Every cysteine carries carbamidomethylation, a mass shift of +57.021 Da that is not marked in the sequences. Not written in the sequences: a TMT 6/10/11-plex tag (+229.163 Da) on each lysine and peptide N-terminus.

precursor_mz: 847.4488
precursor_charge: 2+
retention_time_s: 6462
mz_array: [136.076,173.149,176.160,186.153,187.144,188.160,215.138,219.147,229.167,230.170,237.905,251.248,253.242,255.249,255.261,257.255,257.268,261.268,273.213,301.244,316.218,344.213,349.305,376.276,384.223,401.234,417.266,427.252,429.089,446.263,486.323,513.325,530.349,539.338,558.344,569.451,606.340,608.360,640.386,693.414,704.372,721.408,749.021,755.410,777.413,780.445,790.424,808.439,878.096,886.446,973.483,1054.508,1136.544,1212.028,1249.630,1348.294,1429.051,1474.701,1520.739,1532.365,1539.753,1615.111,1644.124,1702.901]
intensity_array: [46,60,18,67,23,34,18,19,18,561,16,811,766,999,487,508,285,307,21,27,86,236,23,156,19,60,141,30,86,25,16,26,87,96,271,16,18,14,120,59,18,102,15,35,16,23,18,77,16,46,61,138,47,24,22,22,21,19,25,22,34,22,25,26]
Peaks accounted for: 136.076: immonium Y, 230.170: intact tag, 316.218: a1+, 344.213: b1+, 376.276: y1+, 417.266: a2+, 427.252: b2-H2O+, 530.349: a3+, 539.338: y2+, 558.344: b3+, 640.386: y3+, 693.414: a4+, 721.408: b4+, 755.410: y4+, 780.445: a5+, 790.424: b5-H2O+, 808.439: b5+, 886.446: y5+, 973.483: y6+, 1054.508: b7+, 1136.544: y7+, 1249.630: y8+
Matches:
* NTLYSMDTYK (secure, 99%)
Modified residues: only the fixed ones; Formula: C70[13C]8H122N14[15N]2O23S; Calculated monoisotopic mass: 1692.8799 Da; Matched intensity: 33%; Cleavages seen: 9 of 9; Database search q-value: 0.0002; Protein match: Glutathione S-transferase omega (A0A3Q2DAH8); Residues: 213-222; Precursor neutral mass: 1692.883 Da

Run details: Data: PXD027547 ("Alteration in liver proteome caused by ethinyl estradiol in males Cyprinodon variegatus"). The sample was taken from Cyprinodon variegatus. The sample: run type: fraction series; material: liver; sex: male; TMT mix: 5 ethinyl estradiol 100 ng/L pools and 5 solvent control (DMSO) pools; time: 7 days exposure. The peptides come from proteins digested with trypsin. Measurements were performed with LTQ Orbitrap Elite as the instrument.